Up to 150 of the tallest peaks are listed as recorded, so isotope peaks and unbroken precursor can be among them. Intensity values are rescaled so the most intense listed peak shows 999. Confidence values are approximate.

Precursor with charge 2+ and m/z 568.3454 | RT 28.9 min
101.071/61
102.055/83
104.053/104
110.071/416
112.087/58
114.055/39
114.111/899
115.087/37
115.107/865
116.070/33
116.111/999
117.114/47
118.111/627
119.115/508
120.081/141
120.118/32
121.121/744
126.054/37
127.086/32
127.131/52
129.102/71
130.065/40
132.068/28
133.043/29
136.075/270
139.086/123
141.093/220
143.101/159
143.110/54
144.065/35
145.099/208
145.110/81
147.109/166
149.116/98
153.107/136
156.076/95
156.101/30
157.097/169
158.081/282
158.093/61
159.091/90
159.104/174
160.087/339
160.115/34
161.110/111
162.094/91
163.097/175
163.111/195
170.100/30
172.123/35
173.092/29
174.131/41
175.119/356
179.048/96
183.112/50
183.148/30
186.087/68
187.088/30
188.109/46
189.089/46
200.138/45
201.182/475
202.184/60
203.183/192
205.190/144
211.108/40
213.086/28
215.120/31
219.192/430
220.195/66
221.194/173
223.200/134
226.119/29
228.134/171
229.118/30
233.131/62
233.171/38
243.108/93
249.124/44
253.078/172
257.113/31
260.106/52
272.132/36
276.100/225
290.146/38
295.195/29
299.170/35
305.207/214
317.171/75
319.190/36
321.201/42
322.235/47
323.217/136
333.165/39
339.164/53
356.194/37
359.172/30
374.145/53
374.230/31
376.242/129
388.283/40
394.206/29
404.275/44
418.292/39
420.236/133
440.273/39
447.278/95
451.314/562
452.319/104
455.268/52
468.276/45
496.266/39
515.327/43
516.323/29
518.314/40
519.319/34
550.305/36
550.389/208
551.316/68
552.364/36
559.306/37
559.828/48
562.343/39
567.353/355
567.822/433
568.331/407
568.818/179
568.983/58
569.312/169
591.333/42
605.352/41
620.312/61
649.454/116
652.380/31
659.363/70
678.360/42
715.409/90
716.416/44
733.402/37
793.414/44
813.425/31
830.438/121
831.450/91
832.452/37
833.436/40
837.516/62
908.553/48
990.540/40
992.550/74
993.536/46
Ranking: {"INAGMVVK[+304.2054]": "85%"}
Modifications: an iTRAQ 8-plex tag on K8
Formula: C43[13C]7H90N13[15N]O13S
Calculated mass: 1134.6738 Da
Mass error: +2.2 ppm
Matched intensity: 34%
Protein match: Putative kelch domain-containing protein 4 (C7M84_008691, A0A423T8W9)
Stretches of unproven order: I1-N2
Annotation: 451.314 [y1]; 550.389 [y2]; 649.454 [y3]; 837.516 [y5]; 908.553 [y6]; 228.134 [b2]; 299.170 [b3]; 356.194 [b4]; 211.108 [b2-NH3]; 339.164 [b4-NH3]; 200.138 [a2]; 559.828 [parent-NH3^2]; 104.053 [Imm-M]; 114.111 [tag reporter]; 115.107 [tag reporter]; 116.111 [tag reporter]; 117.114 [tag reporter]; 118.111 [tag reporter]; 119.115 [tag reporter]; 120.118 [tag reporter]; 121.121 [tag reporter]; 452.319 [y1 isotope]

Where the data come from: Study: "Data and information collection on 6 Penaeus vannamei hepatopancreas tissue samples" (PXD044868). Sample species: Penaeus vannamei. Conditions of this sample: material: hepatopancreas; treatment: white spot syndrome virus infection; time: 12 h post infection. Enzyme used for proteolysis: trypsin. Mass spectrometer used: Q Exactive HF.